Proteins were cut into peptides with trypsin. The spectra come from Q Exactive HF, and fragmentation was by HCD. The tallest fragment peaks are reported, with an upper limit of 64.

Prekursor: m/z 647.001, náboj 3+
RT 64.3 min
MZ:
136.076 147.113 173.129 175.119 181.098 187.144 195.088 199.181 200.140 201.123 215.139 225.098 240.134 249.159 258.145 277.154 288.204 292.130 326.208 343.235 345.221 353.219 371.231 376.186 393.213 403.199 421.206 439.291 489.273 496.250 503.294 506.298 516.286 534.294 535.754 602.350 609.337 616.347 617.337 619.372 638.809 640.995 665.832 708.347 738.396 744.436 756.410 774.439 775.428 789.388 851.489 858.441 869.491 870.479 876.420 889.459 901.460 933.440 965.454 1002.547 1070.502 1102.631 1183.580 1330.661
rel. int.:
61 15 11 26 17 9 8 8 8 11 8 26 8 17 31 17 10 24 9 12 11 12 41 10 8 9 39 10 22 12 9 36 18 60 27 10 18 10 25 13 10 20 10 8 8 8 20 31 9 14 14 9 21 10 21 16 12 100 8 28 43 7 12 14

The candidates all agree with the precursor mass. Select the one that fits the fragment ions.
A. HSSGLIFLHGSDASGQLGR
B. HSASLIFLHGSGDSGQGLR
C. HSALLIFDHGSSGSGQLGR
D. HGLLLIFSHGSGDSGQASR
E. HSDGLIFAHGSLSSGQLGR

Candidate B, HSASLIFLHGSGDSGQGLR. b and y ions matched to peaks: 5 for A, 18 for B, 5 for C, 3 for D and 6 for E.

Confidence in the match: 99%
Peak identities: 175.12 (y1); 225.10 (b2); 288.20 (y2); 345.22 (y3); 496.25 (b5); 535.75 (y11^2); 609.34 (b6); 617.34 (y6); 641.00 (parent-H2O^3); 665.83 (y13^2); 738.40 (b7-H2O); 756.41 (b7); 789.39 (y8); 851.49 (b8-H2O); 869.49 (b8); 876.42 (y9); 901.46 (y18^2); 933.44 (y10); 1070.50 (y11); 1183.58 (y12); 1330.66 (y13)